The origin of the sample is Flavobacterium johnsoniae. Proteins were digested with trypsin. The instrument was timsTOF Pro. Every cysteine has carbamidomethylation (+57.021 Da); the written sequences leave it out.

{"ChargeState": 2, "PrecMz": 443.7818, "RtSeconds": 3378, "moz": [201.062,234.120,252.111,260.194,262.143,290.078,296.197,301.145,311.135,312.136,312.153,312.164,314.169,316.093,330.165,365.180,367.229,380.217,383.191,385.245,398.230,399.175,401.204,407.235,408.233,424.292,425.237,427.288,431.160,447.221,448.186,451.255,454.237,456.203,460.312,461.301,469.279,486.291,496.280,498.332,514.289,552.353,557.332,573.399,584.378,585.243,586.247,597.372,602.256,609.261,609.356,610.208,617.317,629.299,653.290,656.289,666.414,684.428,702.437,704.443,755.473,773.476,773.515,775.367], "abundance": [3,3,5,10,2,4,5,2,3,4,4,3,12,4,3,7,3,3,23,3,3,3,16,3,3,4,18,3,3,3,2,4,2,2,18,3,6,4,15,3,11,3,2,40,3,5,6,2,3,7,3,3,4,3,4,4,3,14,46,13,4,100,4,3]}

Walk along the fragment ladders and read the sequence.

The 2+ precursor at m/z 443.7818 corresponds to a neutral mass of 885.549 Da.

From a start of water plus a proton (19.018), the y ions read from the C-terminal end:
y2 260.194: +241.176 = possibly K + L/I (order not shown)
y4 460.312: +200.118 = possibly L/I + S, or T + V (order not shown)
y5 573.399: +113.087 = L/I
y6 702.437: +129.038 = E
y7 773.476: +71.039 = A
MH+ minus the last y ion: 113.08 = L/I

From the N-terminus, the b series, with one proton (1.007) as its origin:
b(n) 314.169: +313.162 = a stretch that the mass alone does not identify
b(n) 514.289: +200.120 = possibly L/I + S, or T + V (order not shown)
From the last b ion to the whole peptide (MH+, less water): 354.26 = a stretch that the mass alone does not identify

b 514.289 plus y 460.312 differs from the neutral mass plus two protons by 87.04 = S
b 514.289 plus y 260.194 differs from the neutral mass plus two protons by 113.08 = L/I

Putting the steps together: LAELSL{241.176}. This is not a full sequence. Mass does not tell L from I, so L stands for either.

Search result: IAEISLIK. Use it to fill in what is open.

- IK: calculated 241.179, observed 241.176
Total: 885.554 Da calculated, 885.549 Da from the precursor.

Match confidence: 99%
Marked peaks: y_2 +IK = 260.194; y_4 +SL = 460.312; y_5 +I = 573.399; y_6 +E = 702.437; y_7 +A = 773.476; b_3 +IAE = 314.169; b_5 +IS = 514.289; y_6-18 = 684.428; y_7-18 = 755.473; b_5-18 = 496.280; b_6-18 = 609.356; a_5 = 486.291; int EIS-18 = 312.153; int EIS = 330.165; int AEIS = 401.204; int ISLI = 427.288